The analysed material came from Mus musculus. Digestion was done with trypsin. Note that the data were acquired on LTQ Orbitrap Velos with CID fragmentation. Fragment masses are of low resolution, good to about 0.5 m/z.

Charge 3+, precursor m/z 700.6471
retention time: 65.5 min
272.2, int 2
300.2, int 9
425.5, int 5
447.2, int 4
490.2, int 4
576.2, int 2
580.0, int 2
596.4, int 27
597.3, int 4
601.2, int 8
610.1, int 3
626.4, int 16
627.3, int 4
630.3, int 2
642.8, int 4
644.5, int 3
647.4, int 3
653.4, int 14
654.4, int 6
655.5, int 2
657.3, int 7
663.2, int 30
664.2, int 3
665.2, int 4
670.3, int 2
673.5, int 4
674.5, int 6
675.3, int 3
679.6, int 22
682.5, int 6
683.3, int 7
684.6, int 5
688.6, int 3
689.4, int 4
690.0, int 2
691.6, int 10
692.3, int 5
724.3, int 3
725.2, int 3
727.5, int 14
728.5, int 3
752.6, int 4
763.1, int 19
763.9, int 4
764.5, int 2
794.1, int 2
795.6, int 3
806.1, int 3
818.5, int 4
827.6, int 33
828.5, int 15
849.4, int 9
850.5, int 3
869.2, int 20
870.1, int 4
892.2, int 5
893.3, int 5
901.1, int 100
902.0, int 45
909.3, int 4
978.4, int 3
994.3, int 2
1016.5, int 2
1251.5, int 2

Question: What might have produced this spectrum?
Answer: LWM[Oxidation]EAM[Oxidation]DGREPVYNSNR (confidence 99%)

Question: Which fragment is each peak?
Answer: 300.2 b2 | 447.2 b3 | 490.2 y4 | 576.2 b4 | 596.4 y10 2+ | 626.4 b10 2+ | 647.4 b5 | 653.4 y5 | 654.4 y5 isotope | 663.2 y16 3+ | 724.3 b12 2+ | 727.5 y12 2+ | 763.1 y13 2+ | 806.1 b13 2+ | 827.6 y14 2+ | 849.4 y7 | 850.5 y7 isotope | 901.1 y15 2+ | 909.3 b7 | 978.4 y8 | 1251.5 b10

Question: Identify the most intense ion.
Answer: The signal at m/z 901.1 is annotated y15 2+: the last 15 residues (MEAMDGREPVYNSNR), charge 2+.

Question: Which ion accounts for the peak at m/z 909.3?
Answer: m/z 909.3 is identified as b7, representing the first 7 residues (LWMEAMD), charge 1+.

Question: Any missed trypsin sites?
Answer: Yes, 1: after R9.